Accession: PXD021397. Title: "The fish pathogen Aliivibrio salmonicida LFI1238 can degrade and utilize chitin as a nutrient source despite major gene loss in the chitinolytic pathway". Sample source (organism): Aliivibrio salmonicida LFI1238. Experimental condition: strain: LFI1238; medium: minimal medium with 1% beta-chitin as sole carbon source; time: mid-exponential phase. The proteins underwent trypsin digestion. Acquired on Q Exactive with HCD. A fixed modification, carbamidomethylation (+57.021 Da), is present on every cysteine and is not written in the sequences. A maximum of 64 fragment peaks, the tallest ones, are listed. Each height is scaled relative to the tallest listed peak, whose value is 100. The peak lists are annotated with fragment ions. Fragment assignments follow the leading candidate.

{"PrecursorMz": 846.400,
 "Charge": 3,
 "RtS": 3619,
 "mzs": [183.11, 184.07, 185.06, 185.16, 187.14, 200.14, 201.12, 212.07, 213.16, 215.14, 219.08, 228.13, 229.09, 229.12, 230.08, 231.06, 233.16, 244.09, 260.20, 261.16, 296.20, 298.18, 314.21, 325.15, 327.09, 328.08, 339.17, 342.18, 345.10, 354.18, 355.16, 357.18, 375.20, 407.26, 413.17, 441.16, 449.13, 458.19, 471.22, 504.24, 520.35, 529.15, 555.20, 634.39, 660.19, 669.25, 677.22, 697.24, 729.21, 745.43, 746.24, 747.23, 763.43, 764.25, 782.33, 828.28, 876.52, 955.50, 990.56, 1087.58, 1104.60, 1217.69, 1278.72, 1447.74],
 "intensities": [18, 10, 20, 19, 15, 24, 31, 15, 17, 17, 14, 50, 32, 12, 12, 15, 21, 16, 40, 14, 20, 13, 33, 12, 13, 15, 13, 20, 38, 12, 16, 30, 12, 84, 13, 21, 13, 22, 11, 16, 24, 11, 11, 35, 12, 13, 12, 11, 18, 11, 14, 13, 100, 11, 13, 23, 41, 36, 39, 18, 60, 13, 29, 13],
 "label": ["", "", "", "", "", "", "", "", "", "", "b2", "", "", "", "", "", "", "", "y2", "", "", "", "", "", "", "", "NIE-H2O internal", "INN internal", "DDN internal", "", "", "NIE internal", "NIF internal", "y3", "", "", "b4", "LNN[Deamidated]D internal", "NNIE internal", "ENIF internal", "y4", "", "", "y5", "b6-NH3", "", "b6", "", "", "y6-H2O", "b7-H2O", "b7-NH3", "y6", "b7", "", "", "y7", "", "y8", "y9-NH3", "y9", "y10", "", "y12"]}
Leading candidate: MSDDNNSVLNN[Deamidated]DINNIENIFIK
Confidence in the match: moderate, 80%
Alternative assignments: MSDDNNSVLN[Deamidated]NDINNIENIFIK [very low, 15%]
The fragments leave the site open.
Protein match: Exported protein, putative phage protein (VSAL_I1922, B6EGM7); Protein's organism: Aliivibrio salmonicida; Measured neutral mass: 2536.178 Da